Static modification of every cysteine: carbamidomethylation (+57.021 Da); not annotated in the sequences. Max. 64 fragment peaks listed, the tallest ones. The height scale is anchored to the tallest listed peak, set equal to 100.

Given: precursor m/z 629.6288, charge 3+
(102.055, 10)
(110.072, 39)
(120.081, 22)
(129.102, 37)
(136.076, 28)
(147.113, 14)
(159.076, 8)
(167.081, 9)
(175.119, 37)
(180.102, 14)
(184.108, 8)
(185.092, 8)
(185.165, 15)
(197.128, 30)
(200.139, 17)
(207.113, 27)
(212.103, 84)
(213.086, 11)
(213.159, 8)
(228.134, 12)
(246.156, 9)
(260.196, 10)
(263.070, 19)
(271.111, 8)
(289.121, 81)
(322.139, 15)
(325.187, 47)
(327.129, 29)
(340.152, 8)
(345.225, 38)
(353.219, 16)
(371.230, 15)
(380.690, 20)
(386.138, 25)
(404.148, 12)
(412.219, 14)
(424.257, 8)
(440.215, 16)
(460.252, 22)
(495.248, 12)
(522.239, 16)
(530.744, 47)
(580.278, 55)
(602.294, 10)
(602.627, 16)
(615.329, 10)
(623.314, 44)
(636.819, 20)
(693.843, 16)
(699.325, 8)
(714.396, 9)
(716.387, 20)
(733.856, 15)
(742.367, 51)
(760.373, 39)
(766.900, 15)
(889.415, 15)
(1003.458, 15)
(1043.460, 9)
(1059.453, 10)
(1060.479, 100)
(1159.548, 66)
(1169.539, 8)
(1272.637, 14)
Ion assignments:
175.12	y1 +R
246.16	y2 +A
345.23	y3 +V
460.25	y4 +D
623.31	y5 +Y
760.37	y6 +H
380.69	y6++
889.42	y7 +E
1003.46	y8 +N
1060.48	y9 +G
530.74	y9++
1159.55	y10 +V
580.28	y10++
1272.64	y11 +I
636.82	y11++
693.84	y12++ +N
742.37	y13++ +P
495.25	y13+++
289.12	b2 +(+27.99)-IM(+15.99)
404.15	b3 +D
1043.46	y9-NH3
733.86	y13-NH3++
271.11	b2-H2O
340.15	b3-CH4SO
386.14	b3-H2O
184.11	internal-PN-CO
185.09	internal-DP-CO
185.17	internal-IV-CO
200.14	internal-NI-CO
212.10	internal-PN
213.09	internal-DP
213.16	internal-IV
228.13	internal-NI
263.07	internal-M(+15.99)D
325.19	internal-PNI
327.13	internal-DPN
424.26	internal-PNIV
440.22	internal-DPNI
102.06	immonium E
110.07	immonium H
136.08	immonium Y
Peptide call: (+27.99)-IM(+15.99)DPNIVGNEHYDVAR
Probability: 80%
Alternative assignments: something unlisted (confidence 20%)
Precursor neutral mass: 1885.865 Da

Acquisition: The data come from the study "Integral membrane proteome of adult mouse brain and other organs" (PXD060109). The sample material stems from Mus musculus. Sample details: genotype: wild type; material: skeletal muscle; extract: integral membrane fraction (carbonate-extracted); time: adult. The sample was digested using trypsin.